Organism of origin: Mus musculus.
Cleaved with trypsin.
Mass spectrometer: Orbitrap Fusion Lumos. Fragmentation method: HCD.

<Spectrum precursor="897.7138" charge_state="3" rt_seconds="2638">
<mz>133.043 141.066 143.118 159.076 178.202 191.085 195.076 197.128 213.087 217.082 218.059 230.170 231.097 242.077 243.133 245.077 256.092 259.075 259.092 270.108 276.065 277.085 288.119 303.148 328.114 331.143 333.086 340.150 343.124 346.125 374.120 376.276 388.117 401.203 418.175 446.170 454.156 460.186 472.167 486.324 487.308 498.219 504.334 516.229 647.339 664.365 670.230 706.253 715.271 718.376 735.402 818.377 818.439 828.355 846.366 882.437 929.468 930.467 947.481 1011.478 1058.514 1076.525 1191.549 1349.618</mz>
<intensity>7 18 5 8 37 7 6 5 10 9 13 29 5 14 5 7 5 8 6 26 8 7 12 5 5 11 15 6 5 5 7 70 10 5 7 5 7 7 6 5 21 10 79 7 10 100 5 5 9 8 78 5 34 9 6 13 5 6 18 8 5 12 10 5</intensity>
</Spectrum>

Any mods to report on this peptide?
Yes. Present: carbamidomethylation on C6, oxidation on M18, carbamidomethylation on C20 and a TMT 6/10/11-plex tag on K22.

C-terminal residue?
Lysine, i.e. K.

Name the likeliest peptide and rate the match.
  GTELDC[Carbamidomethyl]GIETDSGTDEEM[Oxidation]AC[Carbamidomethyl]QK[TMT6plex] (prob. 0.99)

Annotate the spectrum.
y1+ +K[TMT6plex] (376.276), y2+ +Q (504.334), y3+ +C[Carbamidomethyl] (664.365), y4+ +A (735.402), y5+ +M[Oxidation] (882.437), y6+ +E (1011.478), b2+ +GT (159.076), b3+ +E (288.119), b4+ +L (401.203), b5+ +D (516.229), b8+ +C[Carbamidomethyl]GI (846.366), y2-H2O+ (486.324), y2-NH3+ (487.308), y3-NH3+ (647.339), y4-NH3+ (718.376), y5-CH4SO+ (818.439), y6-CH4SO+ (947.481), y7-CH4SO+ (1076.525), y8-CH4SO+ (1191.549), y10-CH4SO+ (1349.618), b2-H2O+ (141.066), b3-H2O+ (270.108), b5-H2O+ (498.219), b7-H2O+ (715.271), b8-H2O+ (828.355), a8+ (818.377), internal TE-H2O (213.087), internal TD (217.082), internal C[Carbamidomethyl]G (218.059), internal TE (231.097), internal EL (243.133), internal DE (245.077), internal EM[Oxidation]-H2O (259.075), internal EE (259.092), internal DC[Carbamidomethyl] (276.065), internal EM[Oxidation] (277.085), internal ETD-H2O (328.114), internal C[Carbamidomethyl]GI (331.143), internal DC[Carbamidomethyl]G (333.086), internal ETD (346.125), internal DEE (374.120), internal LDC[Carbamidomethyl]G (446.170), internal C[Carbamidomethyl]GIE (460.186), imm(C(cam)) (133.043), tag ion (230.170)

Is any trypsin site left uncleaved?
No, none.

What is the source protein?
Caspase-3 (Casp3, P70677), residues 165 to 186.

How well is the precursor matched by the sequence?
m/z calculated: 897.7138. Resulting error: 0.0 ppm.

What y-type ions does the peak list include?
y1, y2, y3, y4, y5 and y6.